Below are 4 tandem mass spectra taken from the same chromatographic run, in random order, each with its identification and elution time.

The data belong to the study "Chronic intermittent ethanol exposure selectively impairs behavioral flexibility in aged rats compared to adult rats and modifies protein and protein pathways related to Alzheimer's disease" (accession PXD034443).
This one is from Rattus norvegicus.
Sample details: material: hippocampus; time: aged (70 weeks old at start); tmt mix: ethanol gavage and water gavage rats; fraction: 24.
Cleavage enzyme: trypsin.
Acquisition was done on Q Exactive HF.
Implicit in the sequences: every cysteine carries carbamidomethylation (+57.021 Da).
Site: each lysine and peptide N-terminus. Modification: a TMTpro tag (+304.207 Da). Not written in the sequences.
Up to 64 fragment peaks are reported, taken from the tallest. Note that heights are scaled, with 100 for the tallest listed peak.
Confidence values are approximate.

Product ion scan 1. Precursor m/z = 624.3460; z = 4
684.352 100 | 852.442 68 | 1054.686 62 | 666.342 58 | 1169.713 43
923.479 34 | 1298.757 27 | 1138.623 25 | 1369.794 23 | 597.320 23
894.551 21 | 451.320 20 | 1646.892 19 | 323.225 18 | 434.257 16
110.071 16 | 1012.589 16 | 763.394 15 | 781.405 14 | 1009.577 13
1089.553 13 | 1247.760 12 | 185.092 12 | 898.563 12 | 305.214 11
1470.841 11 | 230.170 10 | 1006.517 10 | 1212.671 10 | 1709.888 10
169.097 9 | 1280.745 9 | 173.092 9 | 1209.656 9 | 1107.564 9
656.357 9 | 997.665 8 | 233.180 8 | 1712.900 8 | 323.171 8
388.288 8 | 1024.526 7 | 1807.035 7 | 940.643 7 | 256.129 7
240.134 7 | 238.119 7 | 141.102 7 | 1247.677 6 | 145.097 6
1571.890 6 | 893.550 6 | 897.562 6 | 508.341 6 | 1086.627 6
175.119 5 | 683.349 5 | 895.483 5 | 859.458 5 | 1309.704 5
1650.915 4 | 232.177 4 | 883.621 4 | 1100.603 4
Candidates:
1. EYSPAATTAEN[Deamidated]GGGKK	99%
Peaks accounted for: 141.102 -> int PA-28 | 145.097 -> int AT-28 | 169.097 -> int PA | 173.092 -> int AT | 185.092 -> int SP | 238.119 -> int SPA-18 | 240.134 -> int PAA | 256.129 -> int SPA | 305.214 -> intact tag | 434.257 -> b1 | 451.320 -> y1 | 597.320 -> b2 | 656.357 -> a3 | 666.342 -> b3-18 | 684.352 -> b3 | 763.394 -> b4-18 | 781.405 -> b4 | 852.442 -> b5 | 883.621 -> y2 | 895.483 -> a6 | 923.479 -> b6 | 940.643 -> y3 | 997.665 -> y4 | 1006.517 -> b7-18 | 1024.526 -> b7 | 1054.686 -> y5 | 1107.564 -> b8-18 | 1169.713 -> y6 | 1247.677 -> p^2 | 1280.745 -> y7-18 | 1298.757 -> y7 | 1369.794 -> y8 | 1470.841 -> y9 | 1571.890 -> y10
RT (min): 38.3

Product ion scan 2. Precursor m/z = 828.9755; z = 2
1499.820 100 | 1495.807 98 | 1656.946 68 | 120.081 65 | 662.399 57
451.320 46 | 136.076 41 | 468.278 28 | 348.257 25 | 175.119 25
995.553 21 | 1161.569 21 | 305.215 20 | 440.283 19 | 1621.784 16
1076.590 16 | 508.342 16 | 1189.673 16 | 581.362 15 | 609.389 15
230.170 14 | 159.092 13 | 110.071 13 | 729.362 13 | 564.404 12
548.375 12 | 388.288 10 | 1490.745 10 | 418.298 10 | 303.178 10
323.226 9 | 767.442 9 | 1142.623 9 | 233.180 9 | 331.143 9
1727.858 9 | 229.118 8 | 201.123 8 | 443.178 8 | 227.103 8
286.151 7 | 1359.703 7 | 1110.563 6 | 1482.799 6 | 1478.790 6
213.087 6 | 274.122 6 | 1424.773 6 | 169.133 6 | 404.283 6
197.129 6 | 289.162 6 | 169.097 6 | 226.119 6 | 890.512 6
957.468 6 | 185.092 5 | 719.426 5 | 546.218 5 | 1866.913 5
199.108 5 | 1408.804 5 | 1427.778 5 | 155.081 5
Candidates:
1. YIWIDFLVQR	99%
Peaks accounted for: 120.081 -> imm F | 136.076 -> imm Y | 159.092 -> imm W | 175.119 -> y1 | 286.151 -> y2-17 | 303.178 -> y2 | 305.215 -> intact tag | 440.283 -> a1 | 468.278 -> b1 | 581.362 -> b2 | 662.399 -> y5 | 767.442 -> b3 | 890.512 -> y7 | 995.553 -> b5 | 1076.590 -> y8 | 1142.623 -> b6 | 1189.673 -> y9 | 1656.946 -> p
RT (min): 101.1

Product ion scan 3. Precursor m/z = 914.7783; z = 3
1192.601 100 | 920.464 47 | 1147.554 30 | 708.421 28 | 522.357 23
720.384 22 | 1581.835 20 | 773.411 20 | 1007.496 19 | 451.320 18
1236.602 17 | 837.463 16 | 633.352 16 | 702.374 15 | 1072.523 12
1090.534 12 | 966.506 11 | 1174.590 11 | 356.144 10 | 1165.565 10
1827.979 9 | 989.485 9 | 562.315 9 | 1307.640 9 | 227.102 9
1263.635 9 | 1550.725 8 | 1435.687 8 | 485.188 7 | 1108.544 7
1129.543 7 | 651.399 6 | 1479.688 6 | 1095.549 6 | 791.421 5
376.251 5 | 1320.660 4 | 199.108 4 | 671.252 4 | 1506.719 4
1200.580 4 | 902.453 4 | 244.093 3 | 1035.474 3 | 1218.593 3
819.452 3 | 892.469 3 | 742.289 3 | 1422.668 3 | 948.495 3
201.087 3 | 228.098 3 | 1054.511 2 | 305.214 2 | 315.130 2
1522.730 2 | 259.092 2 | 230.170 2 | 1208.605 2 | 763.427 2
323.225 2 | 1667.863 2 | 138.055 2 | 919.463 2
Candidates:
1. AGEASAESTGAADGAPQ[Deamidated]EEGEAK	99%
Peaks accounted for: 199.108 -> int PQ[Deamidated]-28 | 201.087 -> int EA | 227.102 -> int PQ[Deamidated] | 244.093 -> int ADG | 259.092 -> int Q[Deamidated]E | 305.214 -> intact tag | 315.130 -> int GAAD | 356.144 -> int PQ[Deamidated]E | 376.251 -> b1 | 451.320 -> y1 | 485.188 -> int PQ[Deamidated]EE | 522.357 -> y2 | 562.315 -> b3 | 633.352 -> b4 | 651.399 -> y3 | 671.252 -> int PQ[Deamidated]EEGE | 702.374 -> b5-18 | 708.421 -> y4 | 720.384 -> b5 | 763.427 -> a6 | 773.411 -> b6-18 | 791.421 -> b6 | 819.452 -> y5-18 | 837.463 -> y5 | 892.469 -> a7 | 902.453 -> b7-18 | 920.464 -> b7 | 948.495 -> y6-18 | 966.506 -> y6 | 989.485 -> b8-18 | 1007.496 -> b8 | 1090.534 -> b9-18 | 1095.549 -> y7 | 1108.544 -> b9 | 1147.554 -> b10-18 | 1165.565 -> b10 | 1174.590 -> y8-18 | 1192.601 -> y8 | 1208.605 -> a11 | 1218.593 -> b11-18 | 1236.602 -> b11 | 1263.635 -> y9 | 1307.640 -> b12 | 1320.660 -> y10 | 1422.668 -> b13 | 1435.687 -> y11 | 1479.688 -> b14 | 1506.719 -> y12 | 1522.730 -> a15 | 1550.725 -> b15
RT (min): 38.9

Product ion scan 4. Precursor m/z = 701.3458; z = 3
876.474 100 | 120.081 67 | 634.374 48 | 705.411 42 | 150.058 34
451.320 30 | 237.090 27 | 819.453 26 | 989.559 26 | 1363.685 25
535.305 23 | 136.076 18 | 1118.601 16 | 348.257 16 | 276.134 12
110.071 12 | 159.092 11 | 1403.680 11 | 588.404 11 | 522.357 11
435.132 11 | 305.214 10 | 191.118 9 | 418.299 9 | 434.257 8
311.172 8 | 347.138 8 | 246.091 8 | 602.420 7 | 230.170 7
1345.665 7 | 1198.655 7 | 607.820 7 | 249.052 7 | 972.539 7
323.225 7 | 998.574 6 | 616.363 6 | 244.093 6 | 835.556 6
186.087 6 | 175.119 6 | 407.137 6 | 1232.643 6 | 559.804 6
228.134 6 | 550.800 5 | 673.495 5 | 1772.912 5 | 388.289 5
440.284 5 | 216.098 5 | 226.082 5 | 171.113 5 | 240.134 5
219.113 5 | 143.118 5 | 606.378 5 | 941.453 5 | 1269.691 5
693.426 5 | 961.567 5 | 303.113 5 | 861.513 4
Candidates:
1. ETVANGLENMGVAFQSM	99%
Peaks accounted for: 120.081 -> imm F | 143.118 -> int VA-28 | 150.058 -> y1 | 171.113 -> int VA | 186.087 -> int AN | 191.118 -> int AF-28 | 216.098 -> int QS | 219.113 -> int AF | 226.082 -> int EN-18 | 228.134 -> int GVA | 237.090 -> y2 | 244.093 -> int EN | 246.091 -> int NM | 276.134 -> int FQ | 303.113 -> int NMG | 305.214 -> intact tag | 347.138 -> y3-18 | 434.257 -> b1 | 535.305 -> b2 | 606.378 -> a3 | 616.363 -> b3-18 | 634.374 -> b3 | 705.411 -> b4 | 819.453 -> b5 | 876.474 -> b6 | 961.567 -> a7 | 972.539 -> b7-17 | 989.559 -> b7 | 1118.601 -> b8 | 1232.643 -> b9 | 1345.665 -> b10-18 | 1363.685 -> b10 | 1403.680 -> b11-17
RT (min): 98.5